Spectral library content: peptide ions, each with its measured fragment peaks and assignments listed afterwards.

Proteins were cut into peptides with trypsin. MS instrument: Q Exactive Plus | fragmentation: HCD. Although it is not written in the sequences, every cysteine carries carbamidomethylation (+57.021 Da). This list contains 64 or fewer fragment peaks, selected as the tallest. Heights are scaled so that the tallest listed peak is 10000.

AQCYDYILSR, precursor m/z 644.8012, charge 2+
89.071 / 4480 | 101.071 / 1735 = Imm-Q | 102.055 / 2644 | 120.081 / 7925 | 129.102 / 8325
130.086 / 2590 | 133.043 / 2104 = Imm-C(cam) | 136.075 / 7227 = Imm-Y | 143.118 / 4133 | 147.112 / 4277
155.081 / 1610 | 157.133 / 2335 | 166.086 / 2676 | 171.112 / 1920 | 173.092 / 2155
173.128 / 1963 | 175.119 / 6235 = y(1) | 183.076 / 5674 = b(2)-NH3 | 183.148 / 1388 | 185.128 / 3445
185.165 / 1968 | 187.144 / 2363 | 197.128 / 1523 | 199.180 / 5303 | 200.102 / 6875 = b(2)
201.087 / 2380 | 201.123 / 3269 | 211.144 / 1836 | 213.160 / 1671 | 215.138 / 3232
216.097 / 2808 | 219.149 / 1744 | 226.118 / 1575 | 227.102 / 1688 | 227.175 / 3943
229.118 / 2559 | 242.149 / 1422 | 243.132 / 1541 | 246.157 / 1951 | 249.124 / 2269
256.201 / 1569 | 262.151 / 1533 = y(2) | 277.117 / 1536 | 296.105 / 1644 | 358.202 / 1506
359.201 / 1982 | 360.130 / 1724 = b(3) | 375.237 / 2529 = y(3) | 449.165 / 1512 | 488.322 / 1884 = y(4)
504.278 / 2402 | 600.273 / 1549 = y(9)-H2O++ | 601.369 / 1439 | 627.387 / 1815 | 651.381 / 6172 = y(5)
664.273 / 1416 | 766.409 / 4939 = y(6) | 789.410 / 1888 | 885.490 / 1542 | 929.472 / 5820 = y(7)
991.506 / 1420 | 1041.584 / 2069 | 1062.540 / 3193 | 1089.501 / 10000 = y(8)
Conf.: very strong

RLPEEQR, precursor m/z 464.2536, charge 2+
70.066 / 5979 = Imm-P | 70.856 / 772 | 70.860 / 731 | 72.081 / 2339 | 74.061 / 639
84.045 / 961 = Imm-E-H2O | 84.081 / 2596 | 86.097 / 2816 = Imm-L/I | 97.673 / 882 | 101.071 / 1169 = Imm-Q
102.055 / 930 = Imm-E | 112.087 / 2725 = Imm-R-NH3 | 115.087 / 1495 | 116.071 / 1078 | 120.081 / 1831
129.102 / 8450 | 130.086 / 1082 | 136.075 / 1680 | 140.082 / 711 | 143.117 / 663
147.113 / 1923 | 157.108 / 2751 = y(1)-H2O | 158.092 / 2383 = y(1)-NH3 | 171.113 / 759 | 173.092 / 772
173.128 / 728 | 175.119 / 8367 = y(1) | 183.149 / 1427 = internal LP-CO | 187.107 / 980 | 201.123 / 1278
204.134 / 5385 | 211.144 / 806 = internal LP | 225.170 / 3250 | 226.117 / 686 | 233.164 / 1653
242.197 / 1270 = a(2) | 253.165 / 934 = b(2)-NH3 | 261.159 / 930 | 270.192 / 2825 = b(2) | 276.170 / 1308
286.148 / 1379 = y(2)-NH3 | 294.181 / 2502 | 303.177 / 10000 = y(2) | 329.663 / 1439 = y(5)++ | 338.183 / 986
351.201 / 1988 | 361.023 / 1515 | 373.208 / 693 | 421.219 / 8813 | 432.222 / 2931 = y(3)
434.731 / 704 | 455.740 / 5472 = precursor-NH3++ | 468.290 / 1024 = a(4) | 496.287 / 3095 = b(4) | 597.334 / 2655 = a(5)
608.301 / 823 = b(5)-NH3 | 625.330 / 7037 = b(5) | 657.387 / 858 | 658.314 / 6073 = y(5) | 725.383 / 784
753.387 / 1730 = b(6) | 754.381 / 974 | 771.397 / 2676 = y(6) | 868.456 / 1585
Conf.: strong

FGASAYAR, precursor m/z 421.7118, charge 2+
63.032 / 106 | 70.066 / 303 | 72.081 / 977 | 74.061 / 114 | 77.261 / 160
84.045 / 152 | 84.081 / 224 | 86.097 / 750 | 97.674 / 152 | 101.071 / 146 = internal GA-CO
102.055 / 142 | 120.081 / 10000 = Imm-F | 129.066 / 117 = internal GA | 129.102 / 687 | 130.086 / 144
131.081 / 190 = internal AS-CO | 132.080 / 254 | 136.075 / 371 = Imm-Y | 143.118 / 519 | 147.112 / 303
155.081 / 273 | 158.092 / 146 = y(1)-NH3 | 159.076 / 222 = internal AS | 171.112 / 136 | 173.092 / 273
175.118 / 1099 = y(1) | 177.102 / 1204 = a(2) | 183.076 / 275 | 205.097 / 3384 = b(2) | 207.113 / 120 = internal AY-CO
212.103 / 127 | 216.097 / 125 = internal GAS | 227.102 / 152 | 229.130 / 365 = y(2)-NH3 | 231.112 / 124
235.107 / 173 = internal AY | 246.155 / 272 = y(2) | 258.145 / 116 | 269.124 / 147 | 276.131 / 341 = b(3)
287.134 / 142 = internal GASA | 300.133 / 116 | 311.170 / 591 | 322.139 / 145 = internal SAY | 339.165 / 189
345.155 / 132 = b(4)-H2O | 373.207 / 952 | 392.193 / 294 = y(3)-NH3 | 409.218 / 670 = y(3) | 480.255 / 1082 = y(4)
486.291 / 550 | 502.297 / 168 | 567.287 / 2249 = y(5) | 620.312 / 146 = y(6)-H2O | 638.324 / 1617 = y(6)
642.381 / 241 | 674.383 / 366 | 677.337 / 226 = y(7)-H2O | 695.224 / 103 | 695.345 / 3022 = y(7)
Conf.: very strong

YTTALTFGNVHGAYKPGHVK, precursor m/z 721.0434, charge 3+
157.132 / 1195 | 171.074 / 1210 | 173.091 / 2644 = internal TA | 175.118 / 2479 | 185.091 / 3077
192.101 / 10000 | 197.127 / 1268 = internal LT-H2O | 199.179 / 4110 | 201.122 / 1818 | 215.137 / 1455 = internal LT
227.174 / 4633 | 229.117 / 1264 | 237.121 / 9672 = a(2) | 238.120 / 1150 | 246.180 / 1502 = y(2)
247.106 / 4437 = b(2)-H2O | 256.127 / 2153 | 265.116 / 4081 = b(2) | 268.164 / 1557 = internal TAL-H2O | 286.174 / 1419 = internal TAL
330.141 / 3045 | 348.153 / 6186 = b(3)-H2O | 387.221 / 1176 = internal TTAL | 389.179 / 1215 | 391.203 / 1922 = internal PGHV
419.188 / 2872 = b(4)-H2O | 537.312 / 9334 = y(5) | 547.297 / 3698 = y(10)++ | 552.267 / 2509 | 656.321 / 1202
665.406 / 1723 = y(6) | 676.370 / 1152 | 677.364 / 3164 | 682.362 / 3365 = y(13)++ | 703.345 / 1672
733.375 / 1572 | 745.413 / 5953 | 755.893 / 4799 = y(14)++ | 756.396 / 4932 = y(14)++ M+1 | 797.914 / 1282 = y(15)-NH3++
806.418 / 7372 = y(15)++ | 810.420 / 1312 | 828.469 / 1784 = y(7) | 834.405 / 1210 | 854.446 / 1737 = y(16)-NH3++
862.960 / 4681 = y(16)++ | 898.476 / 3497 = y(17)++ | 899.493 / 2952 = y(8) | 905.429 / 1350 | 917.458 / 3442
940.488 / 1661 = y(18)-NH3++ | 941.480 / 1208 | 947.473 / 1177 | 948.999 / 4124 = y(18)++ | 956.522 / 7874 = y(9)
999.524 / 1221 = y(19)++ | 1016.518 / 1216 | 1030.553 / 1788 | 1087.550 / 1225 | 1093.583 / 7564 = y(10)
1103.527 / 4058 | 1107.531 / 1167 | 1171.534 / 1308 | 1214.534 / 1204
Conf.: very strong

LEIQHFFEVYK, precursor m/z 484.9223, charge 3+
101.071 / 1047 = Imm-Q | 102.055 / 1752 = Imm-E | 110.071 / 3459 = Imm-H | 120.080 / 5127 = Imm-F | 129.102 / 5107 = y(1)-H2O
130.085 / 3279 = y(1)-NH3 | 131.117 / 1431 | 132.101 / 2146 | 136.075 / 5825 = Imm-Y | 147.112 / 5063 = y(1)
169.132 / 746 | 175.118 / 971 | 187.107 / 739 | 197.127 / 2389 | 201.122 / 591
215.138 / 10000 = a(2) | 225.122 / 1140 = b(2)-H2O | 242.148 / 1143 = internal IQ | 243.132 / 3792 = b(2) | 245.184 / 2198
249.097 / 1572 | 277.117 / 786 = internal FE | 285.132 / 1123 = internal HF | 292.163 / 766 = y(2)-H2O | 298.689 / 675
310.174 / 4573 = y(2) | 310.210 / 621 | 312.687 / 751 | 376.185 / 690 = b(6)-NH3++ | 379.205 / 1126 = internal IQH
396.164 / 610 | 409.241 / 1250 = y(3) | 414.233 / 577 | 424.183 / 1032 = internal FFE | 490.236 / 647
508.248 / 736 = internal EIQH | 527.317 / 1311 | 538.283 / 969 = y(4) | 540.266 / 2252 = y(8)-H2O++ | 540.760 / 2683 = y(8)-NH3++
561.242 / 1274 = internal HFFE | 605.811 / 862 = y(9)++ | 610.355 / 870 | 637.301 / 765 | 655.308 / 709
660.310 / 1470 | 661.325 / 1683 = y(10)-H2O++ | 670.333 / 591 = y(10)++ | 670.833 / 657 = y(10)++ M+1 | 672.275 / 1068
685.350 / 2769 = y(5) | 695.441 / 788 | 723.435 / 3508 | 771.346 / 569 | 784.366 / 663
802.370 / 991 | 823.373 / 818 | 832.418 / 4136 = y(6) | 836.519 / 826 | 913.414 / 1346
931.422 / 1039 | 969.475 / 3857 = y(7) | 1012.479 / 706 | 1030.495 / 864
Conf.: very strong

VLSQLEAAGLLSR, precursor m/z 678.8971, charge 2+
101.071 / 1222 = Imm-Q | 102.055 / 1096 = Imm-E | 105.066 / 779 | 120.080 / 5713 | 129.102 / 3574
130.049 / 839 | 130.086 / 1014 | 136.075 / 2913 | 143.117 / 1487 = internal GL-CO | 147.076 / 1472
147.112 / 1770 | 157.133 / 1000 | 171.112 / 969 = internal GL | 173.092 / 732 | 173.127 / 1178 = internal LS-CO
175.118 / 3027 = y(1) | 183.112 / 695 = internal LS-H2O | 183.148 / 644 | 185.129 / 794 | 185.164 / 7598 = a(2)
187.107 / 685 | 187.143 / 1109 | 197.127 / 1222 | 199.179 / 928 | 200.138 / 698
201.122 / 1829 = internal LS | 207.112 / 2291 | 213.085 / 654 | 213.158 / 5430 = b(2) | 215.138 / 1610 = internal LE-CO
216.097 / 3835 = internal SQ | 221.127 / 677 | 226.153 / 809 | 229.117 / 1054 | 235.106 / 1639
240.133 / 890 | 242.149 / 866 = internal QL | 243.132 / 888 = internal LE | 244.164 / 1404 | 249.121 / 647
262.150 / 956 = y(2) | 311.169 / 1031 = internal LSQ-H2O | 329.180 / 2115 = internal LSQ | 375.233 / 952 = y(3) | 410.237 / 850 = b(4)-H2O
520.296 / 1080 = y(10)-H2O++ | 523.296 / 860 | 545.338 / 3833 = y(5) | 587.293 / 1509 | 616.375 / 3813 = y(6)
636.384 / 697 | 687.411 / 6372 = y(7) | 700.380 / 1398 | 715.406 / 780 | 783.451 / 1008
798.441 / 690 = y(8)-H2O | 816.453 / 10000 = y(8) | 847.450 / 1041 | 912.490 / 743 | 929.536 / 7695 = y(9)
940.552 / 1401 | 1041.543 / 698 | 1057.596 / 1443 = y(10) | 1144.625 / 5850 = y(11)
Conf.: very strong